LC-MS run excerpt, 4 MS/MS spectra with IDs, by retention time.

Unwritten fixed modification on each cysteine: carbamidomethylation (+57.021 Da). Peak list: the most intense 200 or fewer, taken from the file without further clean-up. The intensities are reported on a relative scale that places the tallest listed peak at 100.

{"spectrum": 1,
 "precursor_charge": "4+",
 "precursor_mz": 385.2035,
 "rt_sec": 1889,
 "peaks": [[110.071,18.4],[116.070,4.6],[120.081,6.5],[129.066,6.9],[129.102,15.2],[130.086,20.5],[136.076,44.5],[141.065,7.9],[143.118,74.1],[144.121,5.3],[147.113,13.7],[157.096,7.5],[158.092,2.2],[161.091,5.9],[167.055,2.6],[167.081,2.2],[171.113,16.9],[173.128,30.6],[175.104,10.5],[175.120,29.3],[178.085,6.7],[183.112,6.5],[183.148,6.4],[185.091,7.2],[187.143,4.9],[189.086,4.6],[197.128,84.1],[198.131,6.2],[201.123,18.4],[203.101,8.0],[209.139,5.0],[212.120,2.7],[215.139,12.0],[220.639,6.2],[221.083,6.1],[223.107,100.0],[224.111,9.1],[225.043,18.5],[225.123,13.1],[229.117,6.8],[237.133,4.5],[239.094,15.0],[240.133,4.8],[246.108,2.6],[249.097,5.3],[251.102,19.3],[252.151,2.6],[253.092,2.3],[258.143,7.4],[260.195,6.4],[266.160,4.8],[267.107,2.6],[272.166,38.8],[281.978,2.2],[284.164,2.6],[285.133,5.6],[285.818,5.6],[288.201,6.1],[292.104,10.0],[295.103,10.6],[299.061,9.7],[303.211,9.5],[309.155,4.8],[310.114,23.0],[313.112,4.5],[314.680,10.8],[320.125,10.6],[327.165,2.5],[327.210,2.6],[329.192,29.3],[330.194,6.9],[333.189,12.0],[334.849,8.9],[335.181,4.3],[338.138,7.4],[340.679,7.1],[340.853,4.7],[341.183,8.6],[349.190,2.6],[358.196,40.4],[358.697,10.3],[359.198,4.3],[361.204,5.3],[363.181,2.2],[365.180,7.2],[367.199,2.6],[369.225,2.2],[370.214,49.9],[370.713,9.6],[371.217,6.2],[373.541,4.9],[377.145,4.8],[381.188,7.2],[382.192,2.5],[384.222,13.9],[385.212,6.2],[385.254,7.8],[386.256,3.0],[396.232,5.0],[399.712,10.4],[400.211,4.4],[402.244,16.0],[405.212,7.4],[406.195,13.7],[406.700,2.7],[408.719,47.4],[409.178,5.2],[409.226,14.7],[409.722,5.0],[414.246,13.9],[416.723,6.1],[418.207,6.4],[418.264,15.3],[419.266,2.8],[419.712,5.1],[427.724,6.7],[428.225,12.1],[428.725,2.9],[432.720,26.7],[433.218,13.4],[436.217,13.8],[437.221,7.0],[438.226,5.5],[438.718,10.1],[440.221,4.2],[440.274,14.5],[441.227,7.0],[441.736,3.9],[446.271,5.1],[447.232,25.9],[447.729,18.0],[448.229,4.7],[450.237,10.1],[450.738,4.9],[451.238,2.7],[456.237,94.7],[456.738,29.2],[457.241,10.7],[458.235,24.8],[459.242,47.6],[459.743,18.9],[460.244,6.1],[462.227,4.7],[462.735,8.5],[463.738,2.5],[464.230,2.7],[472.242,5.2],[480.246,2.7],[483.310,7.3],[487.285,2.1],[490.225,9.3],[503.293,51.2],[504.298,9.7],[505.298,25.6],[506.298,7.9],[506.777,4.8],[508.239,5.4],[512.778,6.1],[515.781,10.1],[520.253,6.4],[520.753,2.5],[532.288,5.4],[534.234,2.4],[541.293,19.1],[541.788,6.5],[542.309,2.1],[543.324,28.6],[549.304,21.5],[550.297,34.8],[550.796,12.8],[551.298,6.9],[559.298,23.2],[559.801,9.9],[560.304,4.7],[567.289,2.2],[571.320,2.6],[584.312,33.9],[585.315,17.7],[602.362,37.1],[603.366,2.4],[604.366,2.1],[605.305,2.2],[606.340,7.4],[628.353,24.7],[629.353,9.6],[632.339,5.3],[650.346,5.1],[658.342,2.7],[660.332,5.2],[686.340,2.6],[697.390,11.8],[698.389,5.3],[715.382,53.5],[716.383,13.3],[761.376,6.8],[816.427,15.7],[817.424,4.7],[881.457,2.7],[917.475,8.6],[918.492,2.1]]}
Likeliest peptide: GLSYSLTTSSTHKR
How sure: 99%
Mods: none
Formula: C65H108N20O23
Matched intensity: 29%
Residues whose order the peaks leave open: G1-L2, S10-T11
Assigned peaks:
175.120	y(1)
303.211	y(2)
440.274	y(3)
220.639	y(3)²⁺
628.353	y(5)
314.680	y(5)²⁺
715.382	y(6)
358.196	y(6)²⁺
816.427	y(7)
408.719	y(7)²⁺
917.475	y(8)
459.242	y(8)²⁺
515.781	y(9)²⁺
559.298	y(10)²⁺
171.113	b(2)
258.143	b(3)
508.239	b(5)
158.092	y(1)-NH3
349.190	y(6)-H2O²⁺
399.712	y(7)-H2O²⁺
450.237	y(8)-H2O²⁺
506.777	y(9)-H2O²⁺
550.297	y(10)-H2O²⁺
240.133	b(3)-H2O
490.225	b(5)-H2O
143.118	a(2)
480.246	a(5)
110.071	imm. H
136.076	imm. Y
144.121	a(2) M+1
358.697	y(6)²⁺ M+1
359.198	y(6)²⁺ M+2
400.211	y(7)-H2O²⁺ M+1
450.738	y(8)-H2O²⁺ M+1
451.238	y(8)-H2O²⁺ M+2
459.743	y(8)²⁺ M+1
460.244	y(8)²⁺ M+2
550.796	y(10)-H2O²⁺ M+1
551.298	y(10)-H2O²⁺ M+2
559.801	y(10)²⁺ M+1
560.304	y(10)²⁺ M+2
629.353	y(5) M+1
716.383	y(6) M+1
817.424	y(7) M+1

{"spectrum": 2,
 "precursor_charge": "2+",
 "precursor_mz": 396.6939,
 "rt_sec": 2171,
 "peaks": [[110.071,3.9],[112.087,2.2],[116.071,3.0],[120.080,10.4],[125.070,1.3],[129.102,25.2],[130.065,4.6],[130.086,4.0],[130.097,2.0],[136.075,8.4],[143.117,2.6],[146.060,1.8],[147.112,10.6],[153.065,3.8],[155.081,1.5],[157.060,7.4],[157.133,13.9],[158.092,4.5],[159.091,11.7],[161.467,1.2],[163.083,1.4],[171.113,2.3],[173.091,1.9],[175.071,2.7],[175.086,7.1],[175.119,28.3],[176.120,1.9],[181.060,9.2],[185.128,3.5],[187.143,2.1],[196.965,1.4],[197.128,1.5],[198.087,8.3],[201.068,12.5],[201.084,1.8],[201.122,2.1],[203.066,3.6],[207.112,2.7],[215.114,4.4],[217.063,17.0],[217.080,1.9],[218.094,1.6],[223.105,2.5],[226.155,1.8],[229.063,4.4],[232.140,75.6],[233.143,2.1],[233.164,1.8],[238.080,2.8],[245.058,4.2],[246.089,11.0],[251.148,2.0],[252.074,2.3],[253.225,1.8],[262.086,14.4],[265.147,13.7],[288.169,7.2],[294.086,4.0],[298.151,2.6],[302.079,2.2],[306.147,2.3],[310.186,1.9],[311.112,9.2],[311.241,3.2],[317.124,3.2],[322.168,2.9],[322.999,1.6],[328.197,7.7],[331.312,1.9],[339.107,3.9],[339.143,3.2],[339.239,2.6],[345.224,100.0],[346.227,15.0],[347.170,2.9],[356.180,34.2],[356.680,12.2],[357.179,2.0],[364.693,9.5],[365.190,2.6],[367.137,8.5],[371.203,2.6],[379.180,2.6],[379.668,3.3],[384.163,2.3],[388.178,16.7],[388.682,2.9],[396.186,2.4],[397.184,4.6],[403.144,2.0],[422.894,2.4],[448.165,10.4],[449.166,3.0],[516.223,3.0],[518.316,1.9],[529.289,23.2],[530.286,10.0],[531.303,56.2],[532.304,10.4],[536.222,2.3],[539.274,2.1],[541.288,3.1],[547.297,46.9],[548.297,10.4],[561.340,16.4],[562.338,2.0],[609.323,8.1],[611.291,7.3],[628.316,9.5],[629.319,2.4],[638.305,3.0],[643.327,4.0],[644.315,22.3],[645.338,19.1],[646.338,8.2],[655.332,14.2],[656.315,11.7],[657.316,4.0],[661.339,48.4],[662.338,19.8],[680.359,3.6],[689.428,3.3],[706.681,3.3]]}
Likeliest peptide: M[Oxidation]NWLGR
How sure: 95%
Mods: oxidation on M1
Formula: C34H53N11O9S
Matched intensity: 38%
Residues whose order the peaks leave open: M1-N2
Assigned peaks:
175.119	y(1)
232.140	y(2)
345.224	y(3)
531.303	y(4)
262.086	b(2)
448.165	b(3)
158.092	y(1)-NH3
215.114	y(2)-NH3
328.197	y(3)-NH3
628.316	y(5)-NH3
198.087	b(2)-CH4SO
245.058	b(2)-NH3
384.163	b(3)-CH4SO
364.693	parent-CH4SO²⁺
388.178	parent-NH3²⁺
112.087	imm. R-NH3
159.091	imm. W
176.120	y(1) M+1
233.143	y(2) M+1
346.227	y(3) M+1
388.682	parent-NH3²⁺ M+1
449.166	b(3) M+1
532.304	y(4) M+1
629.319	y(5)-NH3 M+1

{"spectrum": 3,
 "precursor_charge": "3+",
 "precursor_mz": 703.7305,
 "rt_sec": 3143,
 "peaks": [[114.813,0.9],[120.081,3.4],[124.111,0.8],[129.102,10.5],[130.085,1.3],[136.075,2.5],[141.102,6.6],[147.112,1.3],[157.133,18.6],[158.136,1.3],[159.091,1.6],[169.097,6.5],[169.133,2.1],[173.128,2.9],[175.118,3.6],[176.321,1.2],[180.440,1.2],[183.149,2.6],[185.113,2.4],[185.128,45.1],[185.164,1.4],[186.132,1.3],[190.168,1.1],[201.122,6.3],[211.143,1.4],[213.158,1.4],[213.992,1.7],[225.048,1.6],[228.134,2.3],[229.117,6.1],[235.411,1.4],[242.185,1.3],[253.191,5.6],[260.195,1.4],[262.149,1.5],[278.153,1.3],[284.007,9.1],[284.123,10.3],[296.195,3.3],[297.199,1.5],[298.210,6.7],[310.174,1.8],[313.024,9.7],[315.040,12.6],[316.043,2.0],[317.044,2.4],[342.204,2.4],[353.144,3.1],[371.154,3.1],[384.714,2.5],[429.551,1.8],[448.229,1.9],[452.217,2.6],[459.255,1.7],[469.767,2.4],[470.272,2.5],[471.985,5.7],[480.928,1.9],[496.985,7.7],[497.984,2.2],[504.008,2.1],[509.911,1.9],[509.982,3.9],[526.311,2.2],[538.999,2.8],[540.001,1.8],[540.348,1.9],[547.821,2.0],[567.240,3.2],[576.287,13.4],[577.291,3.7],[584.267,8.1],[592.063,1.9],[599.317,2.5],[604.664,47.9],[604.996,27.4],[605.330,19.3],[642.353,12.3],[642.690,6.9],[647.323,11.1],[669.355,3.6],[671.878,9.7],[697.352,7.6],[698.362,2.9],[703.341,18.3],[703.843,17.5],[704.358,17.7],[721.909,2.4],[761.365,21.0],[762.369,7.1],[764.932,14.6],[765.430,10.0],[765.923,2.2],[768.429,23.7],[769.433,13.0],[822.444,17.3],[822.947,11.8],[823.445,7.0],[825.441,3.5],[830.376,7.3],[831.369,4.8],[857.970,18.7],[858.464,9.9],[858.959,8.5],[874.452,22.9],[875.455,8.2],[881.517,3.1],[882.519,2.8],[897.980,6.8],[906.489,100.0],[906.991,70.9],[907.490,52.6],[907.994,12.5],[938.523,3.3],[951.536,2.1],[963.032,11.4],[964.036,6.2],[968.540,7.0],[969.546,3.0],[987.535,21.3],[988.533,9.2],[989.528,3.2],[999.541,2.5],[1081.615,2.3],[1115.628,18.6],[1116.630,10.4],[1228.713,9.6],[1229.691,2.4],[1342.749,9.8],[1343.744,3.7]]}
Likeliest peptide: LALPADSVNIKILNAGAWSR
How sure: 99%
Mods: none
Formula: C95H157N27O27
Matched intensity: 70%
Residues whose order the peaks leave open: L1-A2, S7-V8, G16-A17
Assigned peaks:
175.118	y(1)
262.149	y(2)
448.229	y(3)
576.287	y(5)
647.323	y(6)
761.365	y(7)
874.452	y(8)
987.535	y(9)
1115.628	y(10)
1228.713	y(11)
1342.749	y(12)
671.878	y(12)²⁺
764.932	y(14)²⁺
822.444	y(15)²⁺
857.970	y(16)²⁺
906.489	y(17)²⁺
604.664	y(17)³⁺
963.032	y(18)²⁺
642.353	y(18)³⁺
185.128	b(2)
298.210	b(3)
897.980	y(17)-NH3²⁺
157.133	a(2)
141.102	PA-CO internal
169.097	PA internal
183.149	LP-CO internal
211.143	LP internal
228.134	NI internal
242.185	IK internal
284.123	PAD internal
371.154	PADS internal
584.267	PADSVN internal
159.091	imm. W
158.136	a(2) M+1
186.132	b(2) M+1
577.291	y(5) M+1
604.996	y(17)³⁺ M+1
605.330	y(17)³⁺ M+2
642.690	y(18)³⁺ M+1
762.369	y(7) M+1
765.430	y(14)²⁺ M+1
822.947	y(15)²⁺ M+1
823.445	y(15)²⁺ M+2
858.464	y(16)²⁺ M+1
858.959	y(16)²⁺ M+2
875.455	y(8) M+1
906.991	y(17)²⁺ M+1
907.490	y(17)²⁺ M+2
907.994	y(17)²⁺ M+3
988.533	y(9) M+1
989.528	y(9) M+2
1116.630	y(10) M+1
1343.744	y(12) M+1

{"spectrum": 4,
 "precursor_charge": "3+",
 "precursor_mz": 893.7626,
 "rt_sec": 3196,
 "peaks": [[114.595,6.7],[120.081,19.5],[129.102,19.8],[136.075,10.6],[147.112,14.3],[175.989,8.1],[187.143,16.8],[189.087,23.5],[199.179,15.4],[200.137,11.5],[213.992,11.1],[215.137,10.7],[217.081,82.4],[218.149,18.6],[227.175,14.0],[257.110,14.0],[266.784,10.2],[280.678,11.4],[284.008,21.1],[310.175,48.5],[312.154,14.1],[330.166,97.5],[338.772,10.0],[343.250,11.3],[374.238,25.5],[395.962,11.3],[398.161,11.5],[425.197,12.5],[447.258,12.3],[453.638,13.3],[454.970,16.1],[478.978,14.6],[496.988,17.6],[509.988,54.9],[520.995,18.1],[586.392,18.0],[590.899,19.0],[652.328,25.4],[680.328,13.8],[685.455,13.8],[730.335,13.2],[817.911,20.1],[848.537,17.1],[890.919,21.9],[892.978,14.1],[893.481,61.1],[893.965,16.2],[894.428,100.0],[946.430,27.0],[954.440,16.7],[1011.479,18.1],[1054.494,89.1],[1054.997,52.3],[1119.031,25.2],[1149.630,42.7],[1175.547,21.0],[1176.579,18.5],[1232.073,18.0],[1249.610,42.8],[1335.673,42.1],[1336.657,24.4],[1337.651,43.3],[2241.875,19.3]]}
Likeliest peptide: SEILESLQDGAAESPYSHLGGIDYK
How sure: 90%
Mods: none
Formula: C117H179N29O43
Matched intensity: 41%
Residues whose order the peaks leave open: S1-E2, S6-L7, Q8-E13, P15-L19, G20-I22
Assigned peaks:
147.112	y(1)
310.175	y(2)
425.197	y(3)
652.328	y(6)
1249.610	y(11)
1336.657	y(12)
954.440	y(18)²⁺
1054.494	y(20)²⁺
1119.031	y(21)²⁺
1175.547	y(22)²⁺
217.081	b(2)
330.166	b(3)
129.102	y(1)-H2O
312.154	b(3)-H2O
189.087	a(2)
199.179	IL-CO internal
227.175	IL internal
136.075	imm. Y
1054.997	y(20)²⁺ M+1

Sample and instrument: Species sampled: Homo sapiens. The sample was digested using trypsin. Fragmentation: HCD.